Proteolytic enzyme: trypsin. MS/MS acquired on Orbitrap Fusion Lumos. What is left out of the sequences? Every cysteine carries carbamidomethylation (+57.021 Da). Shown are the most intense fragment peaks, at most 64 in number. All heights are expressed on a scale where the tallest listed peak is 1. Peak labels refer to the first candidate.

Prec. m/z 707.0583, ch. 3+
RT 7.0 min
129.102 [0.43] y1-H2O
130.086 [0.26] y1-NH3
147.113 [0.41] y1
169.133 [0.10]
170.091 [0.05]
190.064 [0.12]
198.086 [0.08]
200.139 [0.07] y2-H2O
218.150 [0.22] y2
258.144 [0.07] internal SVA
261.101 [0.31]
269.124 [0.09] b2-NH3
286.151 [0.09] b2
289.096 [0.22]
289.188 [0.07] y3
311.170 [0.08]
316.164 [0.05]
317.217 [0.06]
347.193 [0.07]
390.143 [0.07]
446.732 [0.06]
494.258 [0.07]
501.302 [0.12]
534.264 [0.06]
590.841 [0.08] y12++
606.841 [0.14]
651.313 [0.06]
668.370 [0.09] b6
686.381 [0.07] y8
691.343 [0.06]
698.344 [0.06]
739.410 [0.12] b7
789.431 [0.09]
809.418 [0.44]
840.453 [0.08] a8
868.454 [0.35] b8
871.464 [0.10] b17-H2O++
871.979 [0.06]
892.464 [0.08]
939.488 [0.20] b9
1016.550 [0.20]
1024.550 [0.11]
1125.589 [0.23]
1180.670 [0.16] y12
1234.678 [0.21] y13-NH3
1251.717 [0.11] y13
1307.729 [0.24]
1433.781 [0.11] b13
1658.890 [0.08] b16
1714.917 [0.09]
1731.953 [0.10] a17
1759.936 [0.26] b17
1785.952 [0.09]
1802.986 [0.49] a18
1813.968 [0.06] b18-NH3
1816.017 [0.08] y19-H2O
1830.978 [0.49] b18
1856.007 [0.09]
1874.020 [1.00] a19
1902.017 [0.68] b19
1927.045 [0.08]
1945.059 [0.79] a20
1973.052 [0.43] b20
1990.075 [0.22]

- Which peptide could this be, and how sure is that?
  {"ERVPSVAEAPQLRPAGTAAAK": "near certain"}